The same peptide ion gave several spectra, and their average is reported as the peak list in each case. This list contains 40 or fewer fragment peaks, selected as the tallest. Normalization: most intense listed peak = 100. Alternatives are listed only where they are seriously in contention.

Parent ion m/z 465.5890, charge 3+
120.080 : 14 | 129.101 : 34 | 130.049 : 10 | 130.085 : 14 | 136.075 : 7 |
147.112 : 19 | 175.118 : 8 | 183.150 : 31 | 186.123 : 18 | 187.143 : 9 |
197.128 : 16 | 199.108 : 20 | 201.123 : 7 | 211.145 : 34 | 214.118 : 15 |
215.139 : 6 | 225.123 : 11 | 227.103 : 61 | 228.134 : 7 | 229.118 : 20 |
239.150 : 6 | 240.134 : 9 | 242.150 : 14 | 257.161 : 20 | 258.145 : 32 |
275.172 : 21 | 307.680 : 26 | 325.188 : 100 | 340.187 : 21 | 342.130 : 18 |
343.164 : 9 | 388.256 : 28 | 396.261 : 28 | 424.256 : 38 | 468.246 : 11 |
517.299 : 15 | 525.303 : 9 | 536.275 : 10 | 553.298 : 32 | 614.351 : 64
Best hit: PLNVEIDPEIQK
Confidence: 50%
Lower-ranked matches: PLNVELDPEIQK 50%
Mass alone cannot separate the I and L versions.
Fragment matches, taking the likeliest candidate:
120.080 : 14 = unassigned | 129.101 : 34 = y1-H2O | 130.049 : 10 = unassigned | 130.085 : 14 = y1-NH3 | 136.075 : 7 = unassigned |
147.112 : 19 = y1 | 175.118 : 8 = unassigned | 183.150 : 31 = a2 | 186.123 : 18 = int NV-CO | 187.143 : 9 = unassigned |
197.128 : 16 = unassigned | 199.108 : 20 = int PE-CO | 201.123 : 7 = int VE-CO | 211.145 : 34 = b2 | 214.118 : 15 = int NV |
215.139 : 6 = unassigned | 225.123 : 11 = unassigned | 227.103 : 61 = int PE | 228.134 : 7 = int LN | 229.118 : 20 = int VE |
239.150 : 6 = unassigned | 240.134 : 9 = unassigned | 242.150 : 14 = int IQ | 257.161 : 20 = y2-H2O | 258.145 : 32 = y2-NH3 |
275.172 : 21 = y2 | 307.680 : 26 = y5(2+) | 325.188 : 100 = b3 | 340.187 : 21 = int PEI | 342.130 : 18 = int DPE |
343.164 : 9 = int NVE | 388.256 : 28 = y3 | 396.261 : 28 = a4 | 424.256 : 38 = b4 | 468.246 : 11 = int PEIQ |
517.299 : 15 = y4 | 525.303 : 9 = a5 | 536.275 : 10 = b5-NH3 | 553.298 : 32 = b5 | 614.351 : 64 = y5

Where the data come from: The sample derives from Homo sapiens. The data were collected using HCD fragmentation.